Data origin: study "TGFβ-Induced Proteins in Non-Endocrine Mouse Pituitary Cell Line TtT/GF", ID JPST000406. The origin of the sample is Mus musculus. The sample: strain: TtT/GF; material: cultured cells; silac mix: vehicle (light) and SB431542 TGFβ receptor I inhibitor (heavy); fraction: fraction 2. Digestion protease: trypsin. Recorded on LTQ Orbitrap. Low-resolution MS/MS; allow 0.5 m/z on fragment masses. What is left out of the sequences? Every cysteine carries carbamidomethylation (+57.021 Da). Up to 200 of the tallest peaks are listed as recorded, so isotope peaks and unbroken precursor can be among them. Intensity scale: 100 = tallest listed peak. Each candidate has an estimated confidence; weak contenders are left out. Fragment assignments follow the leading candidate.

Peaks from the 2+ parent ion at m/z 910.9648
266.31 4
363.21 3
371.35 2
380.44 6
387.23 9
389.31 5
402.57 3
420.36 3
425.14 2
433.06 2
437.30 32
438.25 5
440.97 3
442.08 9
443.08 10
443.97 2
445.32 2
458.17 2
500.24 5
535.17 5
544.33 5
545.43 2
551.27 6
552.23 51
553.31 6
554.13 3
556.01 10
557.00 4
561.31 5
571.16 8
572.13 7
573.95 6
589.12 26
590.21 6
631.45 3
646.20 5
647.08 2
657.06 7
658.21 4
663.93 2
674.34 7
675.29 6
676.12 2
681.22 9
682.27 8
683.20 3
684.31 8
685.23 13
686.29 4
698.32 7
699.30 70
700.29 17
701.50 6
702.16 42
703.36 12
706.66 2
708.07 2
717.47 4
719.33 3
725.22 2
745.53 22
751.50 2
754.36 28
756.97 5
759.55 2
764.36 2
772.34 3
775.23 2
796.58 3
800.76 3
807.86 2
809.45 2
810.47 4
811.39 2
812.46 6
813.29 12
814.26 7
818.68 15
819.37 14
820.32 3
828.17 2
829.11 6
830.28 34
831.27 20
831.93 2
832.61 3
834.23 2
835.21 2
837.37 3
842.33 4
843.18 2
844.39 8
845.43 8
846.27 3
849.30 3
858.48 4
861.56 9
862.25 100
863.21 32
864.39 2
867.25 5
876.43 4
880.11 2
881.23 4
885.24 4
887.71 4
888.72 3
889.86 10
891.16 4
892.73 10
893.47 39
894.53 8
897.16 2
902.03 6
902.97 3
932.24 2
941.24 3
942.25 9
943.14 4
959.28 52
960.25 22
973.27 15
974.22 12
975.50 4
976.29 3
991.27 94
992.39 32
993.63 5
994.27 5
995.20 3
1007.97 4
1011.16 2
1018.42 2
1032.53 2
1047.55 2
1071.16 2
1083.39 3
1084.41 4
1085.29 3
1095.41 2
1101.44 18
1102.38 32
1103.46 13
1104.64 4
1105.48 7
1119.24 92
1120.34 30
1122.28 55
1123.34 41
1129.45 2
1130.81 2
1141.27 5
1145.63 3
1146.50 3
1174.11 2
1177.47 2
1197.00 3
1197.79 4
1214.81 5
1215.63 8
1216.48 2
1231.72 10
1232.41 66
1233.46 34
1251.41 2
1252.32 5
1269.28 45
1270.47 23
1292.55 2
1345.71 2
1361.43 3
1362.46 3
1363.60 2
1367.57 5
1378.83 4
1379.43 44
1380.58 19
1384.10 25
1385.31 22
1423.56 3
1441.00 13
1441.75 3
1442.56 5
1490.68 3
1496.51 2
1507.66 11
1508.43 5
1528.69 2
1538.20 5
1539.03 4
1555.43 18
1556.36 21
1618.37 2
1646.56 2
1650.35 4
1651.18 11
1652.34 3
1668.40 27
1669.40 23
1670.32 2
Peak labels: 437.30 (y4), 552.23 (y5 +D), 699.30 (y6 +F), 862.25 (y7 +Y), 991.27 (y8 +E), 1119.24 (y9 +Q), 1232.41 (y10 +L), 1379.43 (y11 +F), 1507.66 (y12 +Q), 754.36 (y12^2+), 818.68 (y13^2+ +E), 442.08 (b4), 589.12 (b5 +F), 702.16 (b6 +L), 830.28 (b7 +Q), 959.28 (b8 +E), 1122.28 (b9 +Y), 1269.28 (b10 +F), 1555.43 (b13 +DGN), 1668.40 (b14 +L), 973.27 (y8-18), 425.14 (b4-17), 571.16 (b5-18), 685.23 (b6-17), 813.29 (b7-17), 941.24 (b8-18), 942.25 (b8-17), 1251.41 (b10-18), 681.22 (y6-18 or y11-18^2+), 438.25 (y4 isotope), 553.31 (y5 isotope), 590.21 (b5 isotope), 686.29 (b6-17 isotope), 700.29 (y6 isotope), 703.36 (b6 isotope), 814.26 (b7-17 isotope), 831.27 (b7 isotope), 863.21 (y7 isotope), 943.14 (b8-17 isotope), 960.25 (b8 isotope), 992.39 (y8 isotope), 1120.34 (y9 isotope), 1123.34 (b9 isotope), 1233.46 (y10 isotope), 1270.47 (b10 isotope), 1380.58 (y11 isotope), 1556.36 (b13 isotope), 1669.40 (b14 isotope)
Putative peptide: ALEQFLQEYFDGNLK(+6) (prob. 0.99)
Mods: a heavy SILAC label on K15; Monoisotopic mass: 1819.9088 Da; Precursor error: +3.4 ppm; Matched intensity: 64%; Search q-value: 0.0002; Protein: Protein disulfide-isomerase A3 (Pdia3, P27773); Location: 348-362; Taxon: Mus musculus; Observed mass: 1819.915 Da